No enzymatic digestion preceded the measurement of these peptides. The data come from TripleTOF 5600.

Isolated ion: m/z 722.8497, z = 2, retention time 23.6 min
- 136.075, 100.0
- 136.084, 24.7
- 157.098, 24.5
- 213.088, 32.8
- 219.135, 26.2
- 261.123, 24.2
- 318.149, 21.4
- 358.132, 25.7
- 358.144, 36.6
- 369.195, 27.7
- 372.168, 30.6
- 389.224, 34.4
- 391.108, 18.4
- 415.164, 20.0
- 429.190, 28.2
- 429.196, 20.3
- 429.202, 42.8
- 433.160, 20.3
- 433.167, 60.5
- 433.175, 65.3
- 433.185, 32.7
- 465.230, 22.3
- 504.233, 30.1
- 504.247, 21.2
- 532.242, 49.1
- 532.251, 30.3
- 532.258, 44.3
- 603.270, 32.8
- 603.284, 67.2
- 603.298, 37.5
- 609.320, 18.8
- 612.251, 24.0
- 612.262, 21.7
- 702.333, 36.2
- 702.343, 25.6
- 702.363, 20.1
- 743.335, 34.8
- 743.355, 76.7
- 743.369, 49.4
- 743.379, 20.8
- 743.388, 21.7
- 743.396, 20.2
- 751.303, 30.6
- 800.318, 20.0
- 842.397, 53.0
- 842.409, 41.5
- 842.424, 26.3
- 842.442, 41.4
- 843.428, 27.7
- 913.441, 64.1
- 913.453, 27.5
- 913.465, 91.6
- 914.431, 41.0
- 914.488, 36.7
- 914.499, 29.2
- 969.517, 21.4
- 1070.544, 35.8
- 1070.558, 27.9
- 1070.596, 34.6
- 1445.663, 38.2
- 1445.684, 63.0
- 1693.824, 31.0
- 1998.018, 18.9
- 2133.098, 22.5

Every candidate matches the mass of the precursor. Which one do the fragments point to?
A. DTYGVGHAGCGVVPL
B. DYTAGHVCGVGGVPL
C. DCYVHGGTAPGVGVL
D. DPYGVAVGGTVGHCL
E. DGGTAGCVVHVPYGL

Answer: D, DPYGVAVGGTVGHCL. Matches among the b and y ions: 0 for A, 0 for B, 0 for C, 10 for D and 0 for E.

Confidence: secure, 99%
Fragment ions: 372.168 is y(3), 429.190 is y(4), 743.355 is y(8), 842.424 is y(9), 913.453 is y(10), 213.088 is b(2), 433.175 is b(4), 532.242 is b(5), 603.284 is b(6), 702.343 is b(7), 358.144 is b(3)-H2O, 415.164 is b(4)-H2O, 504.247 is a(5), 318.149 is PYG internal, 136.075 is immonium Y, 843.428 is y(9) 13C